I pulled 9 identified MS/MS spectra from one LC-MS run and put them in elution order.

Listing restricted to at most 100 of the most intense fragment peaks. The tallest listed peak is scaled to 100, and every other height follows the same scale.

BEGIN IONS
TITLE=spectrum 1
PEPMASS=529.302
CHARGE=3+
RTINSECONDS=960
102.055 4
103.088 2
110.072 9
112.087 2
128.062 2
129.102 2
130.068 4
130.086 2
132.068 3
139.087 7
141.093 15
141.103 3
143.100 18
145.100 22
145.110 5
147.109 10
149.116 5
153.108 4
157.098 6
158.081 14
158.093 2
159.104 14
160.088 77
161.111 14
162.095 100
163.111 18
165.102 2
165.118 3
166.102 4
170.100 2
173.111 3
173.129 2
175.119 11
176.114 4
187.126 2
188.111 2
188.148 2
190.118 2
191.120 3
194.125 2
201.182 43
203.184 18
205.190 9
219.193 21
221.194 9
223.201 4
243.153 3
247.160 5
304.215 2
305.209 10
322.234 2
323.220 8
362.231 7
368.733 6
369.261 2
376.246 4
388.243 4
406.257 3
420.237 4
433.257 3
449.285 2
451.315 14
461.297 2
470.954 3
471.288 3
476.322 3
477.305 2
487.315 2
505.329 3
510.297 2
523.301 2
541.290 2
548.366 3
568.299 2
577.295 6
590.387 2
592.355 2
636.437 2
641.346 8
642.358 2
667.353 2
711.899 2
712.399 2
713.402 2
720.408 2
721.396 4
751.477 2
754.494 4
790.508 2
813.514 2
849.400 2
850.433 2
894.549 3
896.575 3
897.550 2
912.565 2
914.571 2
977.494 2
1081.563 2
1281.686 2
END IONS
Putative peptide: (itraq8)-TVSEEERK(itraq8)
Confidence: very likely
Close rivals: nothing close
PTMs: an iTRAQ 8-plex tag on the N-terminus and an iTRAQ 8-plex tag on K8
Source protein: Myosin light chain kinase, smooth muscle (MYLK, Q15746)
Location: 937-944
Matched peaks: y1 +K(itraq8) (451.315), y2++ +R (304.215), y3++ +E (368.733), y4++ +E (433.257), y6 +SE (1081.563), y6++ (541.290), b1 +(itraq8)-T (406.257), b2 +V (505.329), b3 +S (592.355), b4 +E (721.396), b5 +E (850.433), b7++ +ER (568.299), y2-NH3 (590.387), b2-H2O (487.315), parent-H2O+++ (523.301), E immonium (102.055), R-NH3 immonium (112.087), cleaved tag (305.209)

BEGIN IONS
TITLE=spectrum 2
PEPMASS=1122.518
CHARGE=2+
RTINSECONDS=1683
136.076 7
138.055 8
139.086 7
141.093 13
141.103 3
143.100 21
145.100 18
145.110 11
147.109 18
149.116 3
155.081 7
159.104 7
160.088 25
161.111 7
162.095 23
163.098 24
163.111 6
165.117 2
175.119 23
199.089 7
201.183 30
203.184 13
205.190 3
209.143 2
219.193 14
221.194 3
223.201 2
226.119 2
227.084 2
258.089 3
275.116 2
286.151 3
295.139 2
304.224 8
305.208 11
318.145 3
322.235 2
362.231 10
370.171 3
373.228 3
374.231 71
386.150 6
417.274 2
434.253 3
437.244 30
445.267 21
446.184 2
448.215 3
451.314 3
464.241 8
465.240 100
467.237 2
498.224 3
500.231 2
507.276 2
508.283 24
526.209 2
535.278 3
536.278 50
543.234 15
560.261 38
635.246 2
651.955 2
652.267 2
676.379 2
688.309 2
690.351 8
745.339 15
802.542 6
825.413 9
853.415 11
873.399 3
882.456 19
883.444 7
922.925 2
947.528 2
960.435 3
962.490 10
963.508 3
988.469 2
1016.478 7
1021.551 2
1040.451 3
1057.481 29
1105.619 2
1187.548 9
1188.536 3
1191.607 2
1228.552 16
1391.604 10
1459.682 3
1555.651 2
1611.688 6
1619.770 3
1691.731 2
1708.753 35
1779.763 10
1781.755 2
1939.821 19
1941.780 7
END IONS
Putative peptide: (itraq8)-C(cam)APGYYGNPSQGQPC(cam)QR
Confidence: near certain
Close rivals: nothing close
PTMs: an iTRAQ 8-plex tag on the N-terminus, carbamidomethylation on C1 and carbamidomethylation on C15
Source protein: Basement membrane-specific heparan sulfate proteoglycan core protein (HSPG2, P98160)
Location: 1249-1265
Matched peaks: y1 +R (175.119), y4 +PC(cam)Q (560.261), y5 +Q (688.309), y6 +G (745.339), y7 +Q (873.399), y8 +S (960.435), y9 +P (1057.481), y11 +GN (1228.552), y12 +Y (1391.604), y14 +GY (1611.688), y15 +P (1708.753), y16 +A (1779.763), b1 +(itraq8)-C(cam) (465.240), b2 +A (536.278), b4 +PG (690.351), b5 +Y (853.415), b6 +Y (1016.478), b8 +GN (1187.548), y2-NH3 (286.151), y3-NH3 (446.184), y4-NH3 (543.234), y9-NH3 (1040.451), y15-NH3 (1691.731), a1 (437.244), a2 (508.283), internal PG (155.081), internal QP (226.119), internal PC(cam) (258.089), internal PGY (318.145), internal PSQG (370.171), internal QPC(cam) (386.150), internal PGYYGN (652.267), Y immonium (136.076)

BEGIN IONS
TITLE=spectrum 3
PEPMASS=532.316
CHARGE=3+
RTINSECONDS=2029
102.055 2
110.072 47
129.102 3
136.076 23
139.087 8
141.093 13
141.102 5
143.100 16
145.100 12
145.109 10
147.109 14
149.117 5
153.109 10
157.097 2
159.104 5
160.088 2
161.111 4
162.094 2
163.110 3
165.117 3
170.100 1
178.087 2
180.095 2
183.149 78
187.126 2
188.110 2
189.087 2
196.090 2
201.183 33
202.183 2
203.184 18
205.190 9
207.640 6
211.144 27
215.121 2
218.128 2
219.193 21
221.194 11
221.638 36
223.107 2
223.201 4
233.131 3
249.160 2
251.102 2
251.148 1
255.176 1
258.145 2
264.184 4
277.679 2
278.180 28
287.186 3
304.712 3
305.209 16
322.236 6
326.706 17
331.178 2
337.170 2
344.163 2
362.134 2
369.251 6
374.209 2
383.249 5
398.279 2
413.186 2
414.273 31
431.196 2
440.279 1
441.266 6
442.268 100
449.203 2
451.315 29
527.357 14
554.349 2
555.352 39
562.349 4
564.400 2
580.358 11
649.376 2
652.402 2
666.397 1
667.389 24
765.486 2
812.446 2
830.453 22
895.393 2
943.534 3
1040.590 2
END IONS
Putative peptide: (itraq8)-HLPIYSEK(itraq8)
Confidence: near certain
Close rivals: nothing close
PTMs: an iTRAQ 8-plex tag on the N-terminus and an iTRAQ 8-plex tag on K8
Source protein: Myosin-11 (MYH11, P35749)
Location: 130-137
Matched peaks: y1 +K(itraq8) (451.315), y2 +E (580.358), y3 +S (667.389), y4 +Y (830.453), y5 +I (943.534), y6 +P (1040.590), b1 +(itraq8)-H (442.268), b1++ (221.638), b2 +L (555.352), b2++ (278.180), b3 +P (652.402), b3++ (326.706), b4 +I (765.486), b4++ (383.249), y2-H2O (562.349), y3-H2O (649.376), y4-H2O (812.446), a1 (414.273), a2 (527.357), internal LP-CO (183.149), internal LP (211.144), internal YS-CO (223.107), internal YS (251.102), E immonium (102.055), H immonium (110.072), Y immonium (136.076), cleaved tag (305.209)

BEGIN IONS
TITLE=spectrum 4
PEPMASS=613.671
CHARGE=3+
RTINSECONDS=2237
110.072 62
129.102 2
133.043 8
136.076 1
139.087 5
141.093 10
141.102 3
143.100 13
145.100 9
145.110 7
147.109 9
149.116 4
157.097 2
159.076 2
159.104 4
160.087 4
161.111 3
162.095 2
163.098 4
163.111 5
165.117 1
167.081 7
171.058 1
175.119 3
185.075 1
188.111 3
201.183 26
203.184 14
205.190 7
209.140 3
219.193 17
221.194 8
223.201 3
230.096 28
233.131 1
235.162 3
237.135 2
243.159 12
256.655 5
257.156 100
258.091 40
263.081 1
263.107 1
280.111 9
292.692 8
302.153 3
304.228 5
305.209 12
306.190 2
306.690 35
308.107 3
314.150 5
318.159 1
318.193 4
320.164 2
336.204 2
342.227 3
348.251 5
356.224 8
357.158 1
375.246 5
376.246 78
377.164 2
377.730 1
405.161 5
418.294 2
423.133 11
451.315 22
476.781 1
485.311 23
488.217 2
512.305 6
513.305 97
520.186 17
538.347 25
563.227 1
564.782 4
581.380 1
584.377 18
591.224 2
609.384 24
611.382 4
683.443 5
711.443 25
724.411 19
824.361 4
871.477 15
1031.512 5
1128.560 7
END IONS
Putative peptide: (itraq8)-AHVVPC(cam)FDASK(itraq8)
Confidence: near certain
Close rivals: nothing close
PTMs: an iTRAQ 8-plex tag on the N-terminus, carbamidomethylation on C6 and an iTRAQ 8-plex tag on K11
Source protein: Filamin-A (FLNA, P21333)
Location: 1152-1162
Matched peaks: y1 +K(itraq8) (451.315), y2 +S (538.347), y3 +A (609.384), y4 +D (724.411), y5 +F (871.477), y6 +C(cam) (1031.512), y7 +P (1128.560), y7++ (564.782), b1 +(itraq8)-A (376.246), b2 +H (513.305), b2++ (257.156), b3++ +V (306.690), b4 +V (711.443), b4++ (356.224), a1 (348.251), a2 (485.311), a3 (584.377), a4 (683.443), internal AS (159.076), internal HV-CO (209.140), internal PC(cam)-CO (230.096), internal HV (237.135), internal PC(cam) (258.091), internal C(cam)F-CO (280.111), internal C(cam)F (308.107), internal HVV (336.204), internal VPC(cam) (357.158), internal C(cam)FD (423.133), internal PC(cam)FD (520.186), internal PC(cam)FDA (591.224), H immonium (110.072), C(cam) immonium (133.043), cleaved tag (305.209)

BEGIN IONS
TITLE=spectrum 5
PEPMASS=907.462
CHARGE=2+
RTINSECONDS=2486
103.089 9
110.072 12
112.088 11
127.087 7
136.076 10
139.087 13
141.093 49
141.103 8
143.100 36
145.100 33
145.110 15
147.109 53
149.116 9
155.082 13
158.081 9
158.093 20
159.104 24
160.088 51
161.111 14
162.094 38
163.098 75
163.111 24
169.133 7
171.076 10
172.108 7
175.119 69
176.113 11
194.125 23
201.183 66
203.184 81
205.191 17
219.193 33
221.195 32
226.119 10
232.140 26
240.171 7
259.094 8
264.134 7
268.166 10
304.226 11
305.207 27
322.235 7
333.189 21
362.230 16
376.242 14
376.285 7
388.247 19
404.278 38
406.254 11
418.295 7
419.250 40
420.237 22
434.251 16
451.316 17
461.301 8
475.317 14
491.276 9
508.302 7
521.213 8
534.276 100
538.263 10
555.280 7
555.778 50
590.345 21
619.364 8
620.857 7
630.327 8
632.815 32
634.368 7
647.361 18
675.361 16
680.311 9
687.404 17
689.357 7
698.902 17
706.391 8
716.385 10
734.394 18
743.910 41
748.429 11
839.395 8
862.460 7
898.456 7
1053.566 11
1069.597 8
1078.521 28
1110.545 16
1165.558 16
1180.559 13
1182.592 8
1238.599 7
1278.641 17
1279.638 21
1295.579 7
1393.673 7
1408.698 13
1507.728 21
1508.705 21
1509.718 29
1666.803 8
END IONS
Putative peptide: (itraq8)-TLDNNLATEAYER
Confidence: very likely
Close rivals: nothing close
PTMs: an iTRAQ 8-plex tag on the N-terminus
Source protein: Serine/threonine-protein kinase MRCK alpha (CDC42BPA, Q5VT25)
Location: 434-446
Matched peaks: y1 +R (175.119), y4 +AYE (538.263), y7 +ATE (839.395), y10 +NNL (1180.559), y11 +D (1295.579), y12 +L (1408.698), b1 +(itraq8)-T (406.254), b3 +LD (634.368), b4 +N (748.429), b5 +N (862.460), y1-NH3 (158.093), parent-H2O++ (898.456), R-NH3 immonium (112.088), Y immonium (136.076)

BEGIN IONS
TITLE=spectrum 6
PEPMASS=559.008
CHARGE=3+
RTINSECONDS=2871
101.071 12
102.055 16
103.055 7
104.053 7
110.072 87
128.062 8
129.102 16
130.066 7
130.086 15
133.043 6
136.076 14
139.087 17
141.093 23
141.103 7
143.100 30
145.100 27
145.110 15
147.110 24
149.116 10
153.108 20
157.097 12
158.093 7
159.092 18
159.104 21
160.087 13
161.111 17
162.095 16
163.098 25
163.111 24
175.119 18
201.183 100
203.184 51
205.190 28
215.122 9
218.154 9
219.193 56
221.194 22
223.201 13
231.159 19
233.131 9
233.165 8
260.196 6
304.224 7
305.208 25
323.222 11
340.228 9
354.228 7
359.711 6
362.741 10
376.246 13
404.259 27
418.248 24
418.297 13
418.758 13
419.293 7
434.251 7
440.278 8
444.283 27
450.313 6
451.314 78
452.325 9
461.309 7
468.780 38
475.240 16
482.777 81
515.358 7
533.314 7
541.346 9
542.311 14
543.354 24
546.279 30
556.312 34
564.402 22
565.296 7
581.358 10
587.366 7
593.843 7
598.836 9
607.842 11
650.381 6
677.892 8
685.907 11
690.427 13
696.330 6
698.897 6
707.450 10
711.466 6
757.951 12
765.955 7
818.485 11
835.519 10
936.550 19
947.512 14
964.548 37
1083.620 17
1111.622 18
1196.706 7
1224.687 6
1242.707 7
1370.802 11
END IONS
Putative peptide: (itraq8)-RVFQEFIK(itraq8)
Confidence: near certain
Close rivals: nothing close
PTMs: an iTRAQ 8-plex tag on the N-terminus and an iTRAQ 8-plex tag on K8
Source protein: Annexin A6 (ANXA6, P08133)
Location: 561-568
Matched peaks: y1 +K(itraq8) (451.314), y2 +I (564.402), y3 +F (711.466), b1 +(itraq8)-R (461.309), b1++ (231.159), b3 +VF (707.450), b3++ (354.228), b4 +Q (835.519), b5 +E (964.548), b5++ (482.777), b6 +F (1111.622), b6++ (556.312), b7 +I (1224.687), y7-H2O (1196.706), b2-NH3 (543.354), b3-NH3 (690.427), b4-NH3 (818.485), b5-NH3 (947.512), a5 (936.550), a6 (1083.620), Q immonium (101.071), E immonium (102.055)

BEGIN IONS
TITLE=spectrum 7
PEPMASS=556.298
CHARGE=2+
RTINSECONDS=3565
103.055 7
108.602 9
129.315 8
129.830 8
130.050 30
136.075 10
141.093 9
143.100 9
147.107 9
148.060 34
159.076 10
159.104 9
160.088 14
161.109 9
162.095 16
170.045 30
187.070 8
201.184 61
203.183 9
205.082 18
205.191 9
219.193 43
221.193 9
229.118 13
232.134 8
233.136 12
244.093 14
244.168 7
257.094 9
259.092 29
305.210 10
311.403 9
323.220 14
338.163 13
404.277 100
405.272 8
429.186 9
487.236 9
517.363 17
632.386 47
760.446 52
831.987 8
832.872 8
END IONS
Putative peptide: (itraq8)-VIDQFGE
Confidence: very likely
Close rivals: nothing close
PTMs: an iTRAQ 8-plex tag on the N-terminus
Matched peaks: y1 +E (148.060), y2 +G (205.082), b1 +(itraq8)-V (404.277), b2 +I (517.363), b3 +D (632.386), b4 +Q (760.446), y1-H2O (130.050), y2-H2O (187.070), cleaved tag (305.210)

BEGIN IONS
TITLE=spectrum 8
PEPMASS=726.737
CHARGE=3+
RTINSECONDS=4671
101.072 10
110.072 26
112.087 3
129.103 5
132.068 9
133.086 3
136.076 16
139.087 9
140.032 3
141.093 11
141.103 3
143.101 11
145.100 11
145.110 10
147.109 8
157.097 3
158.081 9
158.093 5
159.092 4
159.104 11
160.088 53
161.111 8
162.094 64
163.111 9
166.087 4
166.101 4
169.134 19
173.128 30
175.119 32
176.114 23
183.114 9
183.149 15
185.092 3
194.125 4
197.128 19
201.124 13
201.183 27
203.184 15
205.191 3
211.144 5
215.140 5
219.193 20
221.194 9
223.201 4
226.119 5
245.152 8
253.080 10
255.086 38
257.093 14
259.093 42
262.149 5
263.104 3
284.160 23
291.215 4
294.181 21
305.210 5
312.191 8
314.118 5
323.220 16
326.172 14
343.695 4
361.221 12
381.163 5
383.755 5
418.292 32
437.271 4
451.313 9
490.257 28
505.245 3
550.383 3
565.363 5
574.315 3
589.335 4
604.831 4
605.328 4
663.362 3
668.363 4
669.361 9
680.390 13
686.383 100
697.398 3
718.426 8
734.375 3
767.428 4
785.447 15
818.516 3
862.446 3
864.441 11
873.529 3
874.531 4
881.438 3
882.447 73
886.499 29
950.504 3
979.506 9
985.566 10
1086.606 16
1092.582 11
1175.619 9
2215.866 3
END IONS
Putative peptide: (itraq8)-LFDSDPITVTVPVEVSR
Confidence: near certain
Close rivals: nothing close
PTMs: an iTRAQ 8-plex tag on the N-terminus
Source protein: Clusterin (CLU, P10909)
Location: 409-425
Matched peaks: y1 +R (175.119), y2 +S (262.149), y3 +V (361.221), y4 +E (490.257), y5 +V (589.335), y6 +P (686.383), y6++ (343.695), y7 +V (785.447), y8 +T (886.499), y9 +V (985.566), y10 +T (1086.606), b1 +(itraq8)-L (418.292), b2 +F (565.363), b3 +D (680.390), b4 +S (767.428), b5 +D (882.447), b6 +P (979.506), b7 +I (1092.582), y1-NH3 (158.093), y6-H2O (668.363), y6-NH3 (669.361), y13-H2O++ (697.398), b5-H2O (864.441), b8-H2O (1175.619), internal PIT-H2O (294.181), internal PIT (312.191), internal DPI (326.172), R-NH3 immonium (112.087), cleaved tag (305.210)

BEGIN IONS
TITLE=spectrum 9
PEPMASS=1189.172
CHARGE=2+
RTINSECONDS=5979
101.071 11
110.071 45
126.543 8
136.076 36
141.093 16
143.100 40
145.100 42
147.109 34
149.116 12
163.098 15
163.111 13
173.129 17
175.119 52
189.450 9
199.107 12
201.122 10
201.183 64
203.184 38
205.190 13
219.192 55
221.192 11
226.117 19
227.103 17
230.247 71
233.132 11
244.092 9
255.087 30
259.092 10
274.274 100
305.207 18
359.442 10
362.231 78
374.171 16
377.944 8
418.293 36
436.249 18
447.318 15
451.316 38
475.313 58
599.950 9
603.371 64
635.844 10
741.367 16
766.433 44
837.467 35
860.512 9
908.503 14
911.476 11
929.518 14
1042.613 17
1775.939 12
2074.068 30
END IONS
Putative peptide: (itraq8)-GLQYAAQEGLLALQSELLR
Confidence: very likely
Close rivals: nothing close
PTMs: an iTRAQ 8-plex tag on the N-terminus
Source protein: Lipopolysaccharide-binding protein (LBP, P18428)
Location: 38-56
Matched peaks: y1 +R (175.119), y9 (1042.613), b1 +(itraq8)-G (362.231), b2 +L (475.313), b3 +Q (603.371), b4 +Y (766.433), b5 +A (837.467), b6 +A (908.503), a2 (447.318), Q immonium (101.071), Y immonium (136.076), cleaved tag (305.207)

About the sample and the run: Sample organism: Homo sapiens. Sample conditions: material: uterosacral ligament connective tissue. The protein sample was treated with trypsin for digestion. MS/MS acquired on Q Exactive.